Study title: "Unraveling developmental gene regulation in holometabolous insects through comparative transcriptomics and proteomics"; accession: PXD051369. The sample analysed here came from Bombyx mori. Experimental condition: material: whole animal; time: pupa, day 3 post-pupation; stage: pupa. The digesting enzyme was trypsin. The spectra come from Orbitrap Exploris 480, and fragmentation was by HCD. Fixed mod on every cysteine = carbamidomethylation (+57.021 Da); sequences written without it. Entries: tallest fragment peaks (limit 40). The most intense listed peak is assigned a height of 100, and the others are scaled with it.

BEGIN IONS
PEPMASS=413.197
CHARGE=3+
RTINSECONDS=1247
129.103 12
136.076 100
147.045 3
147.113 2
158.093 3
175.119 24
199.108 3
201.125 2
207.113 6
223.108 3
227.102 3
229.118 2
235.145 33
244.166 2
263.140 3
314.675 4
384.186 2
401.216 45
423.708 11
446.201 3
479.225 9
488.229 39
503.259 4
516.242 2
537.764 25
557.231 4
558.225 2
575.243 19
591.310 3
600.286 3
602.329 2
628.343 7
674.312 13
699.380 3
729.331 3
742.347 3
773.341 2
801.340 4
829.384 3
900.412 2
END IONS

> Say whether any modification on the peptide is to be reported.
No, there is none to report.

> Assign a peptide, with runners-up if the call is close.
* YVESSRDPER [99%]

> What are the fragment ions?
175.119 = y_1 +R; 401.216 = y_3 +PE; 516.242 = y_4 +D; 423.708 = y_7²⁺ +SSR; 488.229 = y_8²⁺ +E; 537.764 = y_9²⁺ +V; 263.140 = b_2 +YV; 158.093 = y_1-NH3; 384.186 = y_3-NH3; 742.347 = y_6-NH3; 829.384 = y_7-NH3; 479.225 = y_8-H2O²⁺; 235.145 = a_2; 199.108 = int(PE-CO); 201.125 = int(VE-CO); 227.102 = int(PE); 229.118 = int(VE); 446.201 = int(SSRD); 136.076 = Imm-Y

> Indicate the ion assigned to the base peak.
m/z: 136.076 | Ion: Imm-Y | Description: the immonium ion of tyrosine